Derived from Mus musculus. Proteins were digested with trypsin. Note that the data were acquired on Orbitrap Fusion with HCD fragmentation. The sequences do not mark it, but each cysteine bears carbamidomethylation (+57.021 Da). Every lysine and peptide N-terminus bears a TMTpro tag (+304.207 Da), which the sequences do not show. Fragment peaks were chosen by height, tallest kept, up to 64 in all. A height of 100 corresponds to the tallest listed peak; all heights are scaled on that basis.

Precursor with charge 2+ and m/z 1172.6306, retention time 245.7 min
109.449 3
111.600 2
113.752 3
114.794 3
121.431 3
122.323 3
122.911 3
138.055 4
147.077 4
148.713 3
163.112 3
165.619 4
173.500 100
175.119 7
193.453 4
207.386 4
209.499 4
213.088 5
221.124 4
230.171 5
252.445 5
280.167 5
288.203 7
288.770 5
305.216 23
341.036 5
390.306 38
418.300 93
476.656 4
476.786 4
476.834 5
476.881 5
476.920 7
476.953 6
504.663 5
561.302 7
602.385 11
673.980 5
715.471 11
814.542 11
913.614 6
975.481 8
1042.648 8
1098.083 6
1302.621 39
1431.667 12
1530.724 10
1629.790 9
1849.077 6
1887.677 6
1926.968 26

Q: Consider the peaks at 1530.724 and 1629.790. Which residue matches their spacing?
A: The gap amounts to 99.066; the matching residue is valine (V) at residue mass 99.068.

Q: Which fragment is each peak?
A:
| m/z | ion |
|---|---|
| 418.300 | b1+ |
| 1302.621 | y12+ |
| 390.306 | a1+ |
| 1926.968 | y18+ |
| 305.216 | whole tag |
| 1431.667 | y13+ |
| 814.542 | b5+ |
| 715.471 | b4+ |
| 602.385 | b3+ |
| 1530.724 | y14+ |
| 1629.790 | y15+ |
| 975.481 | y9+ |
| 1042.648 | b7+ |
| 288.203 | y2+ |
| 175.119 | y1+ |
| 561.302 | y5+ |
| 913.614 | b6+ |

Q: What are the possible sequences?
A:
1. LPSIVVEPTEGEVESGELR, very strong, 99%

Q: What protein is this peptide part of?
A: Protein LBH (Lbh, Q9CX60), residues 61 to 79.

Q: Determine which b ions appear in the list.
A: b1, b3, b4, b5, b6 and b7.